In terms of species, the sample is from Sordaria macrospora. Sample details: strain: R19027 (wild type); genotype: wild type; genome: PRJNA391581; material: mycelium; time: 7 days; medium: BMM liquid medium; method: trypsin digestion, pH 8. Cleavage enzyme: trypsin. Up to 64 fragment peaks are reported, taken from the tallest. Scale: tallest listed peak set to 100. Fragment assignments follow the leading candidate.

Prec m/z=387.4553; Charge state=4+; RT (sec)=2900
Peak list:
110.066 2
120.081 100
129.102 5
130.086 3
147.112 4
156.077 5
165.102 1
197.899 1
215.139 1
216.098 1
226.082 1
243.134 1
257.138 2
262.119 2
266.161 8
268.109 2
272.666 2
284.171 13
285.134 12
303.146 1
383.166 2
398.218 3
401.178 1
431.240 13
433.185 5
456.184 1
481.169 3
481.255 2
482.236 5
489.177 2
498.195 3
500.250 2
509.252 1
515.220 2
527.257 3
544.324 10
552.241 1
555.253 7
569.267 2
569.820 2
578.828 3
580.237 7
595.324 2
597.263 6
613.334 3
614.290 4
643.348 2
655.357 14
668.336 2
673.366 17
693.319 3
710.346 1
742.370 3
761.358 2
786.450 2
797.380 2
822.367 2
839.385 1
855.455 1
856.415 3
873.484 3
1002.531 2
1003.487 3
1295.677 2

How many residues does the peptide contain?
It contains 12 residues.

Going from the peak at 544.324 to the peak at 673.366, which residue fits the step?
The residue matching the gap of 129.042 is glutamate (E), residue mass 129.043.

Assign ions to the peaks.
120.081: imm. F
129.102: y1-H2O
130.086: y1-NH3
147.112: y1
215.139: internal-IE-CO
243.134: internal-IE
257.138: internal-FH-CO
262.119: b2
266.161: y2-H2O
272.666: y4(2+)
284.171: y2
285.134: internal-FH
383.166: internal-EDR-H2O
398.218: internal-LFH
401.178: internal-EDR
431.240: y3
500.250: internal-EDRV
515.220: internal-NEDR
527.257: internal-ELFH
544.324: y4
569.820: y9-H2O(2+)
578.828: y9(2+)
643.348: y10(2+)
655.357: y5-H2O
673.366: y5
761.358: b6
786.450: y6
1003.487: b8

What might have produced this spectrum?
FNEDRVIELFHK
Reliability: 99%
Not ruled out: nothing close

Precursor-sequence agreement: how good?
The error is -1.2 ppm relative to the theoretical m/z of 387.4558.